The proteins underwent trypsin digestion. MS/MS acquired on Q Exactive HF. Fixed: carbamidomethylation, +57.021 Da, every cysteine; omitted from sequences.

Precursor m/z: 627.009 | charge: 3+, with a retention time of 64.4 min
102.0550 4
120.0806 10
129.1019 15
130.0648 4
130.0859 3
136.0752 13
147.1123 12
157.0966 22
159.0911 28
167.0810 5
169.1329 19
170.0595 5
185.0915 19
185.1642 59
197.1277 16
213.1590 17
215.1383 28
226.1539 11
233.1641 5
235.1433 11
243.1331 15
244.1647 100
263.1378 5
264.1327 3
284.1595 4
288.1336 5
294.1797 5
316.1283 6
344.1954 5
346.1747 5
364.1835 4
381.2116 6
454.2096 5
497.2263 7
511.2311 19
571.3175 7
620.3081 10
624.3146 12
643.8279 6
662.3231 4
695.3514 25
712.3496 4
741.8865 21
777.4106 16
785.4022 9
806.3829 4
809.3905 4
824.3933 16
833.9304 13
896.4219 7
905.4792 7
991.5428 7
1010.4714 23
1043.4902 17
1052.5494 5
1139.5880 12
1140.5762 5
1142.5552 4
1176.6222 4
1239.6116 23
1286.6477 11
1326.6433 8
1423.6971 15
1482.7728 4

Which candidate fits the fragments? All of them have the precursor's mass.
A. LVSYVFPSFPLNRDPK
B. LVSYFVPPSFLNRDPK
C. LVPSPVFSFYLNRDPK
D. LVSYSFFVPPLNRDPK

LVPSPVFSFYLNRDPK, option C. Series b and y, matched ions: 4 for A, 4 for B, 12 for C and 4 for D.

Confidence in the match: very high
Ion assignments: 120.08 immonium F; 129.10 y1-H2O; 130.09 y1-NH3; 136.08 immonium Y; 147.11 y1; 185.16 a2; 213.16 b2; 226.15 y2-H2O; 244.16 y2; 284.16 internal VPS; 344.20 internal PVF; 381.21 internal VPSP; 643.83 y10 2+; 741.89 y12 2+; 785.40 y13 2+; 833.93 y14 2+; 905.48 y7; 1052.55 y8; 1139.59 y9; 1286.65 y10; 1482.77 y12